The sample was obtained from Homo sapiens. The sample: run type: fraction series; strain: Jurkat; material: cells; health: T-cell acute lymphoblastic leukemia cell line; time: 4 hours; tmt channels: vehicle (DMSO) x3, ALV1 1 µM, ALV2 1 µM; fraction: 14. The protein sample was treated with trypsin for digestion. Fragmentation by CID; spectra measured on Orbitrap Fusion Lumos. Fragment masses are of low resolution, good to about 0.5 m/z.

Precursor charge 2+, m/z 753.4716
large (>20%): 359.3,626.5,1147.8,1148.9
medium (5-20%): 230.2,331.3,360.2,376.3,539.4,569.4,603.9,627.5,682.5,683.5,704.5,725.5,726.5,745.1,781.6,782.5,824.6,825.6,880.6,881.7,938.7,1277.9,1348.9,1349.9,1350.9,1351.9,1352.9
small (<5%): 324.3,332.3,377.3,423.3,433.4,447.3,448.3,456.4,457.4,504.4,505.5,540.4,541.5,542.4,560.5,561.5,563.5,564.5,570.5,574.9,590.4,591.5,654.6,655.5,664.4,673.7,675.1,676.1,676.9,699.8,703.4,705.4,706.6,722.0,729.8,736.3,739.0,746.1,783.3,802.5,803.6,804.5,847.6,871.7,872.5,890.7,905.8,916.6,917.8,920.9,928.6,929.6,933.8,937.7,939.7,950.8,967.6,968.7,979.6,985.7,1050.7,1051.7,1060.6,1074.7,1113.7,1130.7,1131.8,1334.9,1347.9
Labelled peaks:
376.3 → y1
539.4 → y2
626.5 → y3
725.5 → y4
824.6 → y5
937.7 → y6
1050.7 → y7
1147.8 → y8
359.3 → b1
456.4 → b2
569.4 → b3
682.5 → b4
781.6 → b5
880.6 → b6
967.6 → b7
1130.7 → b8
331.3 → a1
654.6 → a4
360.2 → b1 isotope
377.3 → y1 isotope
Candidates, best first:
1. (+229.16)-EPILVVSYK(+229.16) - 99%
Theoretical neutral mass: 1504.9271 Da | Mass error: +1.1 ppm | Bond coverage: 8 of 8 | From protein: Pseudouridylate synthase RPUSD2 (RPUSD2, Q8IZ73) | Precursor neutral mass: 1504.929 Da | Residues whose order the peaks leave open: none